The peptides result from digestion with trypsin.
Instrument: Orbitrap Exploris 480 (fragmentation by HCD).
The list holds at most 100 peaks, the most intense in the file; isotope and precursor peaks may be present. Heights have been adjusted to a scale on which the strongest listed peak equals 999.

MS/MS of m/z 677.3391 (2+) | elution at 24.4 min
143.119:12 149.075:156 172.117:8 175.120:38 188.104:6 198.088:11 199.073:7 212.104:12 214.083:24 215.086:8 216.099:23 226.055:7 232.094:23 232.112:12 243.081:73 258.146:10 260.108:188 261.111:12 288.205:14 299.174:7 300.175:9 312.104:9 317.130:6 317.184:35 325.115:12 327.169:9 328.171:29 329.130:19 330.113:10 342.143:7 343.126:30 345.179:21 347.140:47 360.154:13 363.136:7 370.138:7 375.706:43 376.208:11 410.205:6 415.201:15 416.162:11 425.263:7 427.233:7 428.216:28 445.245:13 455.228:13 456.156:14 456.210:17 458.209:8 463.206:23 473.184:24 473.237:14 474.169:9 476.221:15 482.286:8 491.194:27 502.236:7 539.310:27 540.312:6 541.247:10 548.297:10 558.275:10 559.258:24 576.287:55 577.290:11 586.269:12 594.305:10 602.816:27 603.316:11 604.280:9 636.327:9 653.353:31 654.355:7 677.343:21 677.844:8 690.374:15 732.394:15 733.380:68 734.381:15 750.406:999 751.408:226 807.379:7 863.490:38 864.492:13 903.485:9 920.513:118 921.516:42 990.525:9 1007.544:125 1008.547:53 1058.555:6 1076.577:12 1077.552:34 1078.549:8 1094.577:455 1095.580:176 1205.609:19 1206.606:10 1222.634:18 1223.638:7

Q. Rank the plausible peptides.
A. MQSSGIPNGGHIR
Chance of being right: 0.99

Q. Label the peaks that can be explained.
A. y1 at 175.120; internal-QS-CO at 188.104; internal-QS-H2O at 198.088; internal-PN at 212.104; internal-SSG-H2O at 214.083; internal-SSG-H2O 13C at 215.086; internal-QS at 216.099; internal-SSG at 232.094; a2 at 232.112; b2-NH3 at 243.081; internal-SGI at 258.146; b2 at 260.108; b2 13C at 261.111; y2 at 288.205; b3-H2O at 329.130; b3-NH3 at 330.113; internal-SSGI at 345.179; b3 at 347.140; internal-QSSG at 360.154; y7^2 at 375.706; y7^2 13C at 376.208; b4-H2O at 416.162; y3 at 425.263; internal-PNGGH at 463.206; b5-H2O at 473.184; b5-NH3 at 474.169; y4 at 482.286; b5 at 491.194; y5 at 539.310; y5 13C at 540.312; a6 at 576.287; a6 13C at 577.290; b6-H2O at 586.269; y12-H2O^2 at 602.816; y12-H2O^2 13C at 603.316; b6 at 604.280; y6-NH3 at 636.327; y6 at 653.353; y6 13C at 654.355; precursor^2 at 677.343; precursor^2 13C at 677.844; y7-NH3 at 733.380; y7-NH3 13C at 734.381; y7 at 750.406; y7 13C at 751.408; y8 at 863.490; y8 13C at 864.492; y9-NH3 at 903.485; y9 at 920.513; y9 13C at 921.516; y10-NH3 at 990.525; y10 at 1007.544; y10 13C at 1008.547; y11-NH3 at 1077.552; y11-NH3 13C at 1078.549; y11 at 1094.577; y11 13C at 1095.580; y12-NH3 at 1205.609; y12-NH3 13C at 1206.606; y12 at 1222.634; y12 13C at 1223.638

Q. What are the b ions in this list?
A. b2, b3, b5 and b6.

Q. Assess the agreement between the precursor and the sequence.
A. Taking 677.3382 as the calculated m/z, the error equals +1.3 ppm.